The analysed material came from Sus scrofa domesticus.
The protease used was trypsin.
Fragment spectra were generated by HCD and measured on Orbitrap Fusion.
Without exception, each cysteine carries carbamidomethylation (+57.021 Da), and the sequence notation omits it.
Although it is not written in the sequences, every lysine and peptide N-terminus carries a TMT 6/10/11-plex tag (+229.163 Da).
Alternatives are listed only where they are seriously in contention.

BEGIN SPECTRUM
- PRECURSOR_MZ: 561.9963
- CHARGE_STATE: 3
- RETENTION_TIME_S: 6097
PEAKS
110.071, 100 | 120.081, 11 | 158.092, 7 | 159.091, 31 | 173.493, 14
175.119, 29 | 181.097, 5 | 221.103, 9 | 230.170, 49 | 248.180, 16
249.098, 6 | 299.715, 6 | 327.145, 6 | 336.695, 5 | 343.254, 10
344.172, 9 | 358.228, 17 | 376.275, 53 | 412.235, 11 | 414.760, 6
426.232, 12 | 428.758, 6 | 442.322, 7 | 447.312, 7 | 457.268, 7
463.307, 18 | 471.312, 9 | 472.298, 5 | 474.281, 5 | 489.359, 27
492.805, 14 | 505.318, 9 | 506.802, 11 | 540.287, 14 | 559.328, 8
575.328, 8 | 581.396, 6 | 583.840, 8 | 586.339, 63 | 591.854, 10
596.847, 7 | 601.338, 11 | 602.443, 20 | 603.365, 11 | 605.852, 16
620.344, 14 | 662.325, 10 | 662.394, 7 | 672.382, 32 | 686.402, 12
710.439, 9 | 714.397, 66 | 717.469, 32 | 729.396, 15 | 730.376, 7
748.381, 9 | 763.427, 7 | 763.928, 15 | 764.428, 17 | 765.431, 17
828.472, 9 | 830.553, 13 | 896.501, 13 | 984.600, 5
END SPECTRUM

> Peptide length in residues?
Residues: 12.

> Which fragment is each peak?
- y1 +R, 175.119
- y3 +LW, 474.281
- y4 +T, 575.328
- y5 +P, 672.382
- y5++, 336.695
- y7 +GV, 828.472
- b1 +I, 343.254
- b2 +V, 442.322
- b3++ +R, 299.715
- b5++ +EE, 428.758
- b6++ +G, 457.268
- b7++ +V, 506.802
- b9++ +PT, 605.852
- b10++ +L, 662.394
- y1-NH3, 158.092
- y2-NH3, 344.172
- b3-NH3, 581.396
- b4-NH3, 710.439
- b6-NH3, 896.501
- b9-H2O++, 596.847
- imm. W, 159.091
- cleaved tag, 230.170

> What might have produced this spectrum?
IVREEGVPTLWR, probability 99%
Apparently also in the isolation window: QLDQHLDLLK [z=3] - y1 376.275, b2 471.312, y2 489.359, b3 586.339, y3 602.443, b4 714.397, y4 717.469, y5 830.553